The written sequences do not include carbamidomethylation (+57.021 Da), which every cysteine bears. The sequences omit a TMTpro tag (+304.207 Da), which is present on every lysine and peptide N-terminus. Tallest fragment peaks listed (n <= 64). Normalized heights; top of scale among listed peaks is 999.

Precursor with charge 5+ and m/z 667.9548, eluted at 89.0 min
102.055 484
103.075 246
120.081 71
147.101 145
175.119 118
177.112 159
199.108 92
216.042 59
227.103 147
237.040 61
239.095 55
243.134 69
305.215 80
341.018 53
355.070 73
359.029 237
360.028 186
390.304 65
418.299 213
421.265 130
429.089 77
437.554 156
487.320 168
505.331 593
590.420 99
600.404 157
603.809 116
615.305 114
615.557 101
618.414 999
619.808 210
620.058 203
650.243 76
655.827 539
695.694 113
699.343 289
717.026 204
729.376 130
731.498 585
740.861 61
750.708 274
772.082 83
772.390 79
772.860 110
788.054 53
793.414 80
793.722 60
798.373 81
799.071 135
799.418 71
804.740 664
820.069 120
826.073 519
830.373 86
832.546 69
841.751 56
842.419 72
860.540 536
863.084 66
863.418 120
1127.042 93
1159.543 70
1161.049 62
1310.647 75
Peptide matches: {"ISILEPETGKDM[Oxidation]SPY[Phospho]EAYKR": "80%", "ISILEPETGKDM[Oxidation]SPYEAY[Phospho]KR": "20%"}
Protein match: Envoplakin (EVPL, Q92817)
Residues: 1686-1705
Annotated peaks (best match): y_1 175.119 | y_4(2+) 421.265 | y_7 1310.647 | y_7(2+) 655.827 | y_7(3+) 437.554 | y_8(2+) 699.343 | y_9(2+) 772.860 | y_10(2+) 830.373 | y_12(3+) 717.026 | y_13(3+) 750.708 | y_14(3+) 793.722 | y_15(3+) 826.073 | b_1 418.299 | b_2 505.331 | b_3 618.414 | b_4 731.498 | b_5 860.540 | y_9-CH4SO(2+) 740.861 | y_10-CH4SO(2+) 798.373 | b_2-H2O 487.320 | b_3-H2O 600.404 | a_1 390.304 | a_3 590.420 | a_5 832.546 | int EP-CO 199.108 | int EP 227.103 | int LE 243.134 | Imm-E 102.055 | Imm-Y(ph) 216.042 | cleaved tag 305.215

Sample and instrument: Derived from Homo sapiens. Digestion protease: trypsin. For these measurements the instrument was Orbitrap Exploris 480 and fragmentation was done by HCD.